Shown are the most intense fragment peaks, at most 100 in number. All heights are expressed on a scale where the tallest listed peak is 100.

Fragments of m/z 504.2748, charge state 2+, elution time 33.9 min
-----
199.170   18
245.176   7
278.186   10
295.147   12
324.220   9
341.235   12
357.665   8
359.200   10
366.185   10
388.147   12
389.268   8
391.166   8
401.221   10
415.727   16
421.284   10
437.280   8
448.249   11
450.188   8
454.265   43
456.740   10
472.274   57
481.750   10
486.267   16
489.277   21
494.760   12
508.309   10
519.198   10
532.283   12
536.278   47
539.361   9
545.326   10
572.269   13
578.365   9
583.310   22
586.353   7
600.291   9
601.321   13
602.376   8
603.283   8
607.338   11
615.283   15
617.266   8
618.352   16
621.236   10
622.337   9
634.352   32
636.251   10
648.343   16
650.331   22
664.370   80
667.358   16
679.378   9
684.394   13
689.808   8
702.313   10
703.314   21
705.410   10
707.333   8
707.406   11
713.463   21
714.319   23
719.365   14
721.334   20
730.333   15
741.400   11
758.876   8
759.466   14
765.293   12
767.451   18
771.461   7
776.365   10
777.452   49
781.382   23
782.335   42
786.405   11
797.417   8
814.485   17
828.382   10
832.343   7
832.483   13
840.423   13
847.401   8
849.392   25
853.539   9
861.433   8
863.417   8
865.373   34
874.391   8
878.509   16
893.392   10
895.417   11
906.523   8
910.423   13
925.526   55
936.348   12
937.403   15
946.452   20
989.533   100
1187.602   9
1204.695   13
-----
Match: ETLKEM[Oxidation]IK, probability 0.99
PTMs: oxidation on M6; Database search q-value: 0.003; Protein: Pyruvate kinase PKM (PKM, P14618); Organism: Homo sapiens; Neutral mass: 1006.535 Da; Specificity: one end was not made by the enzyme; Residues the ladder does not order: M6-I7
What each peak is: b4-H2O (454.265); b4 (472.274); y4 (536.278); b5-H2O (583.310); b5 (601.321); y5 (664.370); b6-H2O (730.333); y6 (777.452); b7 (861.433); y7 (878.509)

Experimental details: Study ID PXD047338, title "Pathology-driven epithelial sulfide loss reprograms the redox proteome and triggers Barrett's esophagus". Biological source: Homo sapiens. Sample details: material: esophageal biopsy. The protease here was trypsin. Which instrument? timsTOF Pro 2.